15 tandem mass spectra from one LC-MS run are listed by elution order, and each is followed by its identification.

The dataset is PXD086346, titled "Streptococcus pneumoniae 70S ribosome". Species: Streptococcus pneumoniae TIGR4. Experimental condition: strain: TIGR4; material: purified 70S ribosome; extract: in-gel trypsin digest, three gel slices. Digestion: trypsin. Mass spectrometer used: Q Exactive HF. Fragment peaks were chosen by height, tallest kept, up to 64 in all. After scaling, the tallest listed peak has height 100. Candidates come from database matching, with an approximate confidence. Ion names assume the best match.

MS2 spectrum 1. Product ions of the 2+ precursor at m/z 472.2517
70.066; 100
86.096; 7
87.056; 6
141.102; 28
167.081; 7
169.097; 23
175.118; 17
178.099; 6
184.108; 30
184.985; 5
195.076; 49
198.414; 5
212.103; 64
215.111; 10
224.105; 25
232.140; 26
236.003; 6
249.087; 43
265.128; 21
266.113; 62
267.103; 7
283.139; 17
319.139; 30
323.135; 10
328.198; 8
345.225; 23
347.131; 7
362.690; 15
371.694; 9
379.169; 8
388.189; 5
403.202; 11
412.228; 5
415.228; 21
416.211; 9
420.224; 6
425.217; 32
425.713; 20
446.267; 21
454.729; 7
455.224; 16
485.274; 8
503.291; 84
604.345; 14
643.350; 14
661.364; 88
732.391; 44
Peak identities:
175.12	y1
232.14	y2
345.23	y3
446.27	y4
503.29	y5
604.35	y6
661.36	y7
732.39	y8
415.23	y9^2+
212.10	b2
283.14	b3
215.11	y2-NH3
328.20	y3-NH3
485.27	y5-H2O
643.35	y7-H2O
195.08	b2-NH3
265.13	b3-H2O
266.11	b3-NH3
323.14	b4-NH3
87.06	a1
184.11	a2
141.10	internal PA-CO
169.10	internal PA
70.07	immonium P
86.10	immonium L/I
Best hit: NPAGTGTIGR
Estimated confidence: secure, 99%
Precursor mass error: +0.6 ppm
Bonds covered: 9 of 9
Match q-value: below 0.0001
Taxon: Streptococcus pneumoniae
Measured neutral mass: 942.489 Da

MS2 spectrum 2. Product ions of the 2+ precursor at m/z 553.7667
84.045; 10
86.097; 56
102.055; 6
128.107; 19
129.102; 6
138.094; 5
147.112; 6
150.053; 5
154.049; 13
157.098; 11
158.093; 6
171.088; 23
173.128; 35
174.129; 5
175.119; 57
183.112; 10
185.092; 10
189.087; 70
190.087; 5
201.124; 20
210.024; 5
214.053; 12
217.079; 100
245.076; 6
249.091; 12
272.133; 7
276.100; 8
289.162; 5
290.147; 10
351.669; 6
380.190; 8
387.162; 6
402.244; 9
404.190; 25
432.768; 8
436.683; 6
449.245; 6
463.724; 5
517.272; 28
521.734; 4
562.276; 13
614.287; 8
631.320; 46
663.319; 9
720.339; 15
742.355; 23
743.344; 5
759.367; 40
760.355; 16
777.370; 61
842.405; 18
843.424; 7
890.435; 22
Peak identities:
175.12	y1
289.16	y2
402.24	y3
562.28	y4
663.32	y5
720.34	y6
777.37	y7
890.44	y8
217.08	b2
158.09	y1-NH3
272.13	y2-NH3
351.67	y6-H2O^2+
759.37	y7-H2O
760.36	y7-NH3
189.09	a2
84.05	immonium E-H2O
86.10	immonium L/I
102.06	immonium E
Best hit: SELGGTC(+57.02)LNR
Estimated confidence: secure, 99%
Precursor mass error: +0.2 ppm
Bonds covered: 8 of 9
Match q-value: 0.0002
Taxon: Streptococcus pneumoniae
Measured neutral mass: 1105.519 Da

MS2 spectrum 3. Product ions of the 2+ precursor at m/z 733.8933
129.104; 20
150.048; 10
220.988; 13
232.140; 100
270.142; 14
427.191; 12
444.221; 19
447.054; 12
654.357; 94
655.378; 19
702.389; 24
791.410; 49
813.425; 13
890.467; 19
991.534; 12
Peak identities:
232.14	y2
444.22	y4
654.36	y6
791.41	y7
890.47	y8
991.53	y9
813.43	b7
427.19	y4-NH3
Best hit: KLM(+15.99)STVHPLPDGR
Estimated confidence: secure, 99%
Precursor mass error: +0.6 ppm
Bonds covered: 6 of 12
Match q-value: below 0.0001
Taxon: Streptococcus pneumoniae
Measured neutral mass: 1465.772 Da

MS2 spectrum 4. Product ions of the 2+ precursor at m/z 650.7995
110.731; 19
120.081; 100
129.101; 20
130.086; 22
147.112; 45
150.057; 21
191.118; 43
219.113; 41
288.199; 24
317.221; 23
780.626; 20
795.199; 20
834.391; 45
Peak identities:
147.11	y1
317.22	y3
834.39	y7
219.11	b2
129.10	y1-H2O
130.09	y1-NH3
191.12	a2
120.08	immonium F
Best hit: FATM(+15.99)C(+57.02)EEVGIK
Estimated confidence: probable, 90%
Precursor mass error: +0.4 ppm
Bonds covered: 4 of 10
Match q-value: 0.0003
Taxon: Streptococcus pneumoniae
Measured neutral mass: 1299.584 Da

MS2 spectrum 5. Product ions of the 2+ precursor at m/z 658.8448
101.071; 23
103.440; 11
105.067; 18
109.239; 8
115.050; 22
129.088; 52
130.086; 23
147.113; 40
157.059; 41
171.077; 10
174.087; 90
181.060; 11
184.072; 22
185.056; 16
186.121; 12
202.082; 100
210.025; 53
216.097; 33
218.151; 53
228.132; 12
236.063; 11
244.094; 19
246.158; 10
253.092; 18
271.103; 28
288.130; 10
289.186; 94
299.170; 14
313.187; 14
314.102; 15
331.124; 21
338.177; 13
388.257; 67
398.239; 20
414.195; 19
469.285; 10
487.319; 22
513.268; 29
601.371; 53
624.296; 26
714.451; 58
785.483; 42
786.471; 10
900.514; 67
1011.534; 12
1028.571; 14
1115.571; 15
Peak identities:
147.11	y1
218.15	y2
289.19	y3
388.26	y4
487.32	y5
601.37	y6
714.45	y7
785.48	y8
900.51	y9
1028.57	y10
202.08	b2
130.09	y1-NH3
184.07	b2-H2O
185.06	b2-NH3
271.10	b3-H2O
174.09	a2
216.10	internal SQ
228.13	internal LN
244.09	internal QD
299.17	internal ALN
313.19	internal NVV
331.12	internal SQD
398.24	internal ALNV
414.20	internal DALN
101.07	immonium Q
Best hit: NSSQDALNVVAAK
Estimated confidence: secure, 99%
Precursor mass error: +1.4 ppm
Bonds covered: 11 of 12
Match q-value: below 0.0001
Taxon: Streptococcus pneumoniae
Measured neutral mass: 1315.675 Da

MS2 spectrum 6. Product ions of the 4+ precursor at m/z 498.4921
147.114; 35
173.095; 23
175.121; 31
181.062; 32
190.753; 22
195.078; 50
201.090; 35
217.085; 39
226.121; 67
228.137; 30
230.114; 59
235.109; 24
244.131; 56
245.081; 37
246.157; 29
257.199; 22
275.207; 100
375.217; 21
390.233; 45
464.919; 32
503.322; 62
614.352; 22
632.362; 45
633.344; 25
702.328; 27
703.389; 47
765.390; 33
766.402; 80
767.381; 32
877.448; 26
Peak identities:
147.11	y1
275.21	y2
390.23	y3
503.32	y4
632.36	y5
703.39	y6
230.11	b2
257.20	y2-H2O
614.35	y5-H2O
Best hit: TQDELDKEAEEAELDKK
Estimated confidence: probable, 90%
Precursor mass error: +0.7 ppm
Bonds covered: 7 of 16
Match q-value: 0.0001
Taxon: Streptococcus pneumoniae
Measured neutral mass: 1989.939 Da

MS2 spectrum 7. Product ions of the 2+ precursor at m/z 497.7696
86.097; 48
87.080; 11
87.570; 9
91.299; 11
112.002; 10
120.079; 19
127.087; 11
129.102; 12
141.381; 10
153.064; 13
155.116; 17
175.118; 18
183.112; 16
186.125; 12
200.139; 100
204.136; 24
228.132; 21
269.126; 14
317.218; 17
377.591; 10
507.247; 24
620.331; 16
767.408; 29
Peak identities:
175.12	y1
507.25	y5
620.33	y6
767.41	y7
228.13	b2
200.14	a2
86.10	immonium L/I
120.08	immonium F
Best hit: NIFITGSSR
Estimated confidence: secure, 99%
Precursor mass error: +0.3 ppm
Bonds covered: 4 of 8
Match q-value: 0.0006
Taxon: Streptococcus pneumoniae
Measured neutral mass: 993.525 Da

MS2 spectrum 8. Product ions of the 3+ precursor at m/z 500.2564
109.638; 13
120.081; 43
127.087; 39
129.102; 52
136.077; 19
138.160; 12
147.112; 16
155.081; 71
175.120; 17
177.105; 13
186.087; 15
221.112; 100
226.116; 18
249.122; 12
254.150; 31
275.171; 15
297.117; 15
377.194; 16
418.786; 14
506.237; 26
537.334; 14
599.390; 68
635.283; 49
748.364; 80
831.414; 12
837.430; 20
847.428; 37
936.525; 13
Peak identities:
147.11	y1
837.43	y7
936.53	y8
249.12	b2
847.43	b8
129.10	y1-H2O
120.08	immonium F
136.08	immonium Y
Best hit: TFEGQVGKDNYLK
Estimated confidence: probable, 90%
Precursor mass error: +0.7 ppm
Bonds covered: 5 of 12
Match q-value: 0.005
Taxon: Streptococcus pneumoniae
Measured neutral mass: 1497.747 Da

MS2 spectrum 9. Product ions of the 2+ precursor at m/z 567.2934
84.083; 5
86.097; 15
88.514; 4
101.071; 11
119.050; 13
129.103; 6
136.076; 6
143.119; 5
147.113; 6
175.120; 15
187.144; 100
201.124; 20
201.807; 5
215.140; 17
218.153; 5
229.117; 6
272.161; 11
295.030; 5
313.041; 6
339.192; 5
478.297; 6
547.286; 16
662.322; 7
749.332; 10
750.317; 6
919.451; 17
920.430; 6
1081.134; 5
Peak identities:
175.12	y1
547.29	y5
919.45	y9
215.14	b2
272.16	b3
187.14	a2
201.12	internal LS
229.12	internal ID
86.10	immonium L/I
Best hit: TIGLSDSGIDR
Estimated confidence: secure, 99%
Precursor mass error: -0.1 ppm
Bonds covered: 4 of 10
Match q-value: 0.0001
Taxon: Streptococcus pneumoniae
Measured neutral mass: 1132.572 Da

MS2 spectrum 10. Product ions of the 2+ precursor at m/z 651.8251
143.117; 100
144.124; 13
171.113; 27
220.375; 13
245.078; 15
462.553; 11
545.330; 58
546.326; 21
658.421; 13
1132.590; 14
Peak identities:
545.33	y5
658.42	y6
171.11	b2
143.12	a2
245.08	internal DE
Best hit: AVDEDDIPSLTK
Estimated confidence: probable, 90%
Precursor mass error: +0.4 ppm
Bonds covered: 3 of 11
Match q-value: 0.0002
Taxon: Streptococcus pneumoniae
Measured neutral mass: 1301.636 Da

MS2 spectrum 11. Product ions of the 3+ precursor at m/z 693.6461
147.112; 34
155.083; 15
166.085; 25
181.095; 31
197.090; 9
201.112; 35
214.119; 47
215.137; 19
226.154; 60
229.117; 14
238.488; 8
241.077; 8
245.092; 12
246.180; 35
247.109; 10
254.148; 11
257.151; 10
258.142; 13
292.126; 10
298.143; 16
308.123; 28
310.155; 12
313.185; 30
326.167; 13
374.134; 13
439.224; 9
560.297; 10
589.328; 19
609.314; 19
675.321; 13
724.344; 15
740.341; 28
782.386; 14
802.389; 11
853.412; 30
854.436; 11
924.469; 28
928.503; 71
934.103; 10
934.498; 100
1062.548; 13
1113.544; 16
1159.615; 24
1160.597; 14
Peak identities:
147.11	y1
246.18	y2
740.34	y6
924.47	y8
853.41	y15^2+
245.09	b2
374.13	b3
181.10	b2-CH4SO
Best hit: M(+15.99)PEAVEEESHALSYDEVK
Estimated confidence: probable, 90%
Precursor mass error: +0.7 ppm
Bonds covered: 6 of 17
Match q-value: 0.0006
Taxon: Streptococcus pneumoniae
Measured neutral mass: 2077.916 Da

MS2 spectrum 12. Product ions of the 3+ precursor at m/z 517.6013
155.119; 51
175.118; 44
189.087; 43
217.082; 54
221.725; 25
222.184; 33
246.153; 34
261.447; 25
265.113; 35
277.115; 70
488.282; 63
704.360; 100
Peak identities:
175.12	y1
246.15	y2
488.28	y4
704.36	y6
189.09	internal SE-CO
217.08	internal SE
Best hit: VMFEIAGVSEEIAR
Estimated confidence: probable, 90%
Precursor mass error: +0.7 ppm
Bonds covered: 4 of 13
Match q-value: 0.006
Taxon: Streptococcus pneumoniae
Measured neutral mass: 1549.782 Da

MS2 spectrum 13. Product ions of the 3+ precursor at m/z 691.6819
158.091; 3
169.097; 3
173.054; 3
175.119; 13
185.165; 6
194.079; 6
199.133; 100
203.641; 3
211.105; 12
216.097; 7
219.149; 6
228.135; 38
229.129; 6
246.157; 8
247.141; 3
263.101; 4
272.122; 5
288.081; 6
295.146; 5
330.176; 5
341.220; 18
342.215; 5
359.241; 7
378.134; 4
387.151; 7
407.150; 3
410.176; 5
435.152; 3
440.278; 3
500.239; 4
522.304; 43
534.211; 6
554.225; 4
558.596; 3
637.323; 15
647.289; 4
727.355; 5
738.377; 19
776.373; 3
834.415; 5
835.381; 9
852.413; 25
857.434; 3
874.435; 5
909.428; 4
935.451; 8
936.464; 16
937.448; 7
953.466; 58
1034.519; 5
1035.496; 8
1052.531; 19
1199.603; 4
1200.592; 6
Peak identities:
175.12	y1
246.16	y2
359.24	y3
522.30	y4
637.32	y5
738.38	y6
852.41	y7
953.47	y8
1052.53	y9
1199.60	y10
228.14	b2
341.22	b3
727.36	b7
874.44	b8
158.09	y1-NH3
229.13	y2-NH3
342.22	y3-NH3
834.42	y7-H2O
835.38	y7-NH3
935.45	y8-H2O
1034.52	y9-H2O
1035.50	y9-NH3
211.11	b2-NH3
173.05	internal GD
216.10	internal TN
219.15	internal FV-CO
247.14	internal FV
263.10	internal DF
272.12	internal VGD
288.08	internal GDD
295.15	internal FF
387.15	internal VGDD
435.15	internal GDDF
Best hit: VQLVGDDFFVTNTDYLAR
Estimated confidence: secure, 99%
Precursor mass error: +1.2 ppm
Bonds covered: 13 of 17
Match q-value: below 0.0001
Taxon: Streptococcus pneumoniae
Measured neutral mass: 2072.024 Da

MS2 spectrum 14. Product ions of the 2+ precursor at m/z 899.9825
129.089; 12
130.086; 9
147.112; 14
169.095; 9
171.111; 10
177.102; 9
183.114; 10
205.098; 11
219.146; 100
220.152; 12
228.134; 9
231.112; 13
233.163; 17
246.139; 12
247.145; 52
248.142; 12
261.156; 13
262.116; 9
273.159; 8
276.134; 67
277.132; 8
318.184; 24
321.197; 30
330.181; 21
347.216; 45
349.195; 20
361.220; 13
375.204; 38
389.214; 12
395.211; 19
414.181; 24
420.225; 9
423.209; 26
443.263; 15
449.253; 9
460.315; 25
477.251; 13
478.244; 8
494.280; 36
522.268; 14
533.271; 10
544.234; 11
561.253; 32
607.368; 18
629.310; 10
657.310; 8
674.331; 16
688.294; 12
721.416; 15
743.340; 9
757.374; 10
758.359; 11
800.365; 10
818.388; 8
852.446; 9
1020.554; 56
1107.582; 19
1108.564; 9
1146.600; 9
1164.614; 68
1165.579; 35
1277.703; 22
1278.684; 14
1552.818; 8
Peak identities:
147.11	y1
460.32	y4
721.42	y6
1020.55	y9
1107.58	y10
1164.61	y11
1277.70	y12
1552.82	y15
247.15	b2
318.18	b3
375.20	b4
522.27	b5
130.09	y1-NH3
1146.60	y11-H2O
219.15	a2
494.28	a5
228.13	internal VAG
276.13	internal AGF
414.18	internal PAMN
561.25	internal PAMNF
674.33	internal PAMNFI
Best hit: FVAGFIGSPAMNFITVK
Estimated confidence: secure, 99%
Precursor mass error: +0.9 ppm
Bonds covered: 10 of 16
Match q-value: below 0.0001
Taxon: Streptococcus pneumoniae
Measured neutral mass: 1797.950 Da

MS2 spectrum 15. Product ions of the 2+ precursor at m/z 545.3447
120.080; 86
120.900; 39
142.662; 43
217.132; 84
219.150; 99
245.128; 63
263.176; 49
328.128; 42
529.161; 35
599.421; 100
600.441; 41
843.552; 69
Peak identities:
599.42	y5
843.55	y7
219.15	a2
217.13	internal PF-CO
245.13	internal PF
120.08	immonium F
Best hit: FVPFVVILR
Estimated confidence: probable, 90%
Precursor mass error: +0.2 ppm
Bonds covered: 2 of 8
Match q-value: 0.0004
Taxon: Streptococcus pneumoniae
Measured neutral mass: 1088.675 Da